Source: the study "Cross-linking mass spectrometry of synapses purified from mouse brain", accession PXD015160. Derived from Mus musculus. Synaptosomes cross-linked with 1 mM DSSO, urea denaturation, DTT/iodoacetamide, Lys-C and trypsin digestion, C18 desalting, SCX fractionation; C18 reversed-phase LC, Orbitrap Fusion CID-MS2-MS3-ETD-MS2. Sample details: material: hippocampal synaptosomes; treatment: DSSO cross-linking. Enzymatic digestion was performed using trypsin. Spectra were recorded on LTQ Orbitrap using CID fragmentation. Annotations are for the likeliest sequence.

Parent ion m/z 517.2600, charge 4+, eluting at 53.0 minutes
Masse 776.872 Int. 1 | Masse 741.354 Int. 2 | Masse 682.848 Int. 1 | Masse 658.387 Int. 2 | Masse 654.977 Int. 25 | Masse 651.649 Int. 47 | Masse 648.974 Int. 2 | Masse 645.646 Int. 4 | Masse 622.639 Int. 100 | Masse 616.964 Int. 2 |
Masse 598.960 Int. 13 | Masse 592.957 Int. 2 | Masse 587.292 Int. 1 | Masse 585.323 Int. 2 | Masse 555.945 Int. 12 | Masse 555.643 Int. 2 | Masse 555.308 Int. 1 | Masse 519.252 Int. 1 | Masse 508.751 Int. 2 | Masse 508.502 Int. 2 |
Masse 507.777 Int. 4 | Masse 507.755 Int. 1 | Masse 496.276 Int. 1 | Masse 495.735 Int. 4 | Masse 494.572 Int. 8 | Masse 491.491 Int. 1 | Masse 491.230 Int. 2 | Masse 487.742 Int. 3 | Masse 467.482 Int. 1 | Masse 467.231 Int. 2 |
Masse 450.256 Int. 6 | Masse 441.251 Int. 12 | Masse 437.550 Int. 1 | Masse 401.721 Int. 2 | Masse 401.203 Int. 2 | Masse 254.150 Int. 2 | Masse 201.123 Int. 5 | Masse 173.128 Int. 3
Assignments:
y6++ 401.721
y9++ +NQE 587.292
y10+++ +H 437.550
y12++ +GN 741.354
y12+++ 494.572
y13++ +A 776.872
y14+++ +L 555.945
y15+++ +E 598.960
y16+++ +A 622.639
y16++++ 467.231
y17+++ +S 651.649
b2 +LS 201.123
b4 +AE 401.203
b6 +LA 585.323
b3-H2O 254.150
b5-H2O 496.276
b10-NH3++ 495.735
a2 173.128
y16++++ isotope 467.482
Best candidate: LSAELAGNHNQELTPC[Carbamidomethyl]RR
Confidence in the match: 99%
Calculated monoisotopic mass: 2065.0123 Da | Organism: Mus musculus | Measured neutral mass: 2065.011 Da | Stretches of unproven order: G7-N8, N10-E12, L13-R18